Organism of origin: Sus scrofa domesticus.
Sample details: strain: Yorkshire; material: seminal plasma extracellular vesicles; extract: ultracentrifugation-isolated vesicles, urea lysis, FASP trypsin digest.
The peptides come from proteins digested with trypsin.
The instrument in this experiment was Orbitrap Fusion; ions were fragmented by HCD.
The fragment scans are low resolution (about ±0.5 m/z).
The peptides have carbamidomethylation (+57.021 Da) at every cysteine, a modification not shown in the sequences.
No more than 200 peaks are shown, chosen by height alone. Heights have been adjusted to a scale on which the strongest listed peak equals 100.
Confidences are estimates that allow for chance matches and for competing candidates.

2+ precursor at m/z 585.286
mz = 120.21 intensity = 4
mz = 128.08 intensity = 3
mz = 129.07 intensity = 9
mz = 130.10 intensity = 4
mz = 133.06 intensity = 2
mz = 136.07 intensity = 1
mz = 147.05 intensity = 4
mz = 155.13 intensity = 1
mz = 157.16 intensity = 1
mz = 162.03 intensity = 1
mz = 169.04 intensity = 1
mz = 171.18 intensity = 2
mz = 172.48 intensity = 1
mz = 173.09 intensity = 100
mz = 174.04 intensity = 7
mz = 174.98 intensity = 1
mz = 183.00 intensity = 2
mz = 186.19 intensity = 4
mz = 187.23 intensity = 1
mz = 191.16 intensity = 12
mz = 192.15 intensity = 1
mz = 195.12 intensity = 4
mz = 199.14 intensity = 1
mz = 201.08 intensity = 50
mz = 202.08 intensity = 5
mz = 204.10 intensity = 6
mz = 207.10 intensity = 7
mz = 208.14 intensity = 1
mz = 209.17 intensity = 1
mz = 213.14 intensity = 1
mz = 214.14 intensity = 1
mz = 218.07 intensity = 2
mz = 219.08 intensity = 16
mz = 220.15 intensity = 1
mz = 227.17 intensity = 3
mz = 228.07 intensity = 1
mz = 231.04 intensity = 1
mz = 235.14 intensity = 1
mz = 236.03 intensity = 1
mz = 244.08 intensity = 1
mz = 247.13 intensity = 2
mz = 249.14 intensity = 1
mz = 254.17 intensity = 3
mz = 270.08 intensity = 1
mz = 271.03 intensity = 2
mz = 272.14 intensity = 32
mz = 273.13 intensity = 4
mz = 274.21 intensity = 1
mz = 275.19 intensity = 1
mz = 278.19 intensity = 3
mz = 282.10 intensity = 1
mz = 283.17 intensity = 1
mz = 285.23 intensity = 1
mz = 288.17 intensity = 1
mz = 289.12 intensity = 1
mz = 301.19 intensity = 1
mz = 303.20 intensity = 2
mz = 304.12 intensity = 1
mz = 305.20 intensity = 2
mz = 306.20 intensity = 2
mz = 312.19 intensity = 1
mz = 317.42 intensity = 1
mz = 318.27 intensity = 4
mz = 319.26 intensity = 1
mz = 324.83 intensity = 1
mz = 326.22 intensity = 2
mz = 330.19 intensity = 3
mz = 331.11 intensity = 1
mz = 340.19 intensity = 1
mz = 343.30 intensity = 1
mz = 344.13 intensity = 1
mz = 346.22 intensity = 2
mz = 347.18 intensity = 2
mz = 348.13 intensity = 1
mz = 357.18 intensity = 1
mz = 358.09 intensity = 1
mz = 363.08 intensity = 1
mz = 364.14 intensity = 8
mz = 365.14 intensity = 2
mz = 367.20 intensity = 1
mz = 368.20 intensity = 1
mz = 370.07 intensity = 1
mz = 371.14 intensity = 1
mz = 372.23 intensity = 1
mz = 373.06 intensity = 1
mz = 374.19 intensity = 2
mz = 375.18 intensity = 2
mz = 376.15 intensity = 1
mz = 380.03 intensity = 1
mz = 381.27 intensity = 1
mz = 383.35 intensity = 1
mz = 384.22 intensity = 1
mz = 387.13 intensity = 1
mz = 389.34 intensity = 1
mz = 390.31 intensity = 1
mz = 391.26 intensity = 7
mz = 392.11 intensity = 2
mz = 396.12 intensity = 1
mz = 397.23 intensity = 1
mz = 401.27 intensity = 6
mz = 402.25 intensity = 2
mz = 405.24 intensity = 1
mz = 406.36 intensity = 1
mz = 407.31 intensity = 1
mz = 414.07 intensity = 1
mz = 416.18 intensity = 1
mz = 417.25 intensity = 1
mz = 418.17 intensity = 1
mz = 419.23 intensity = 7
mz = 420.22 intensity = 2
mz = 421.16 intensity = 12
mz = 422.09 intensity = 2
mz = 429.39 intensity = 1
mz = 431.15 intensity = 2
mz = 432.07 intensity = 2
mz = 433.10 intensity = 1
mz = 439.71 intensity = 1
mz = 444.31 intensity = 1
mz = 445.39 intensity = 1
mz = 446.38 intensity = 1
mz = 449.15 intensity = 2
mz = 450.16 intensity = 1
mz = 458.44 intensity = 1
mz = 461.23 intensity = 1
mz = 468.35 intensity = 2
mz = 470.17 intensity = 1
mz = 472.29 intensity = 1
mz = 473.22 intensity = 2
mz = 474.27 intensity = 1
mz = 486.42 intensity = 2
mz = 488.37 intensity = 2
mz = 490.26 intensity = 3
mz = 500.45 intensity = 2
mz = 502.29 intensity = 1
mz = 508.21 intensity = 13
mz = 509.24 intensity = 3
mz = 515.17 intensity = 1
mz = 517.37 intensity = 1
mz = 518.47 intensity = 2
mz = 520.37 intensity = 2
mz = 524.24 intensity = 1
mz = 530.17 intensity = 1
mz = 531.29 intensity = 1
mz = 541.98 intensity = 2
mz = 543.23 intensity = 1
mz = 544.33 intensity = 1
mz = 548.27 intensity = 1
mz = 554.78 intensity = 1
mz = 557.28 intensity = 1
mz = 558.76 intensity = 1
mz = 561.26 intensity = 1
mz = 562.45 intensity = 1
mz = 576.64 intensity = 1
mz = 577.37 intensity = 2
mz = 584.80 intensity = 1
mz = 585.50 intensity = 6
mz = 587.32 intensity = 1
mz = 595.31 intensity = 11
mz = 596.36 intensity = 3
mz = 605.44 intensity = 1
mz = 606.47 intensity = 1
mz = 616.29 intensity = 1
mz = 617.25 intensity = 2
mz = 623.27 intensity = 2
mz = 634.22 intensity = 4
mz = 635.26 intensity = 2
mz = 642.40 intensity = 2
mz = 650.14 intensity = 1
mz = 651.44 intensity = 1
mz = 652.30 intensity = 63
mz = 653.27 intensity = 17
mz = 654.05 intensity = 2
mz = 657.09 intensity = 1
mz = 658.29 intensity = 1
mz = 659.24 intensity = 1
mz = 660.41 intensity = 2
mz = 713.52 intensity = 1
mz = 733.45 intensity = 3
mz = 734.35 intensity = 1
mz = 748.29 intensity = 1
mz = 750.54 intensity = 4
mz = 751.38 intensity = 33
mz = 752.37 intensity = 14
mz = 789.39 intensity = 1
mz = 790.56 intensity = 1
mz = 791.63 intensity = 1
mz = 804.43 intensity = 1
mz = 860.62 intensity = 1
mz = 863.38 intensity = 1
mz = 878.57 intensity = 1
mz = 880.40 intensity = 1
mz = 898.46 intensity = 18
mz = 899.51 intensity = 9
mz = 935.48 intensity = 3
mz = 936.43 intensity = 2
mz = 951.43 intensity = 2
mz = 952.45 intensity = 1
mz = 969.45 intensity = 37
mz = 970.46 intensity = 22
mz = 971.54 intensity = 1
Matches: {"TVAFVGSSGCGK": "very high"}
Theoretical neutral mass: 1168.5547 Da | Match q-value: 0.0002 | Stretches of unproven order: T1-V2
Assignments: 147.05 [y1] | 204.10 [y2] | 364.14 [y3] | 421.16 [y4] | 508.21 [y5] | 595.31 [y6] | 652.30 [y7] | 751.38 [y8] | 898.46 [y9] | 969.45 [y10] | 201.08 [b2] | 272.14 [b3] | 419.23 [b4] | 129.07 [y1-H2O] | 186.19 [y2-H2O] | 634.22 [y7-H2O] | 254.17 [b3-H2O] | 401.27 [b4-H2O] | 173.09 [a2] | 391.26 [a4] | 120.21 [Imm-F] | 365.14 [y3 13C] | 402.25 [b4-H2O 13C] | 420.22 [b4 13C] | 422.09 [y4 13C] | 509.24 [y5 13C] | 596.36 [y6 13C] | 653.27 [y7 13C] | 752.37 [y8 13C] | 899.51 [y9 13C] | 970.46 [y10 13C]